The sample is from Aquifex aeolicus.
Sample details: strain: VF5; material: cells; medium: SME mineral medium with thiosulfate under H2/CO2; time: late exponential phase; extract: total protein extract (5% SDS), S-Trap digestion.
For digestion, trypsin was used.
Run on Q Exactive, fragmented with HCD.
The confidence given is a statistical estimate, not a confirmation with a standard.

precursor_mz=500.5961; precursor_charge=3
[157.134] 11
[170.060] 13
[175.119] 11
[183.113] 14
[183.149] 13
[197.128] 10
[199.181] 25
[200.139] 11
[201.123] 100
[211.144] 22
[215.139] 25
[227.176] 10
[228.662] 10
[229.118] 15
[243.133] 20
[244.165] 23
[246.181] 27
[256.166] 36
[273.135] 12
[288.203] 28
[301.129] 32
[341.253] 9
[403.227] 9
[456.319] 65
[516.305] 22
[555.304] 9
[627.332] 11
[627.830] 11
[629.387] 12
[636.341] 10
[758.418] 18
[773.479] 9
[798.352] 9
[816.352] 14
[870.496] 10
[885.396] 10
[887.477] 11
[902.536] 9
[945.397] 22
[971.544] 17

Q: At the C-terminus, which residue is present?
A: Lysine, i.e. K.

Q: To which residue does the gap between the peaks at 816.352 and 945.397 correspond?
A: The spacing of 129.045 matches glutamate (E), whose residue mass is 129.043.

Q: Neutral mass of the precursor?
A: Computed: 1498.766 Da. Method: (m/z − 1.00728) × 3.

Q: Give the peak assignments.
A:
mz,ion
246.181,y2
456.319,y4
228.662,y4^2+
870.496,y8
971.544,y9
636.341,y11^2+
229.118,b2
816.352,b7
945.397,b8
341.253,y3-H2O
627.332,y11-H2O^2+
627.830,y11-NH3^2+
798.352,b7-H2O
201.123,a2
183.149,PI-CO internal
197.128,VP internal
211.144,PI internal
273.135,YH-CO internal
301.129,YH internal

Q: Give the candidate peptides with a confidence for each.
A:
#1 DLYHTGEEVPIVK (prob. 0.99)

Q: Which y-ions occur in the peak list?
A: y2, y4, y8, y9 and y11.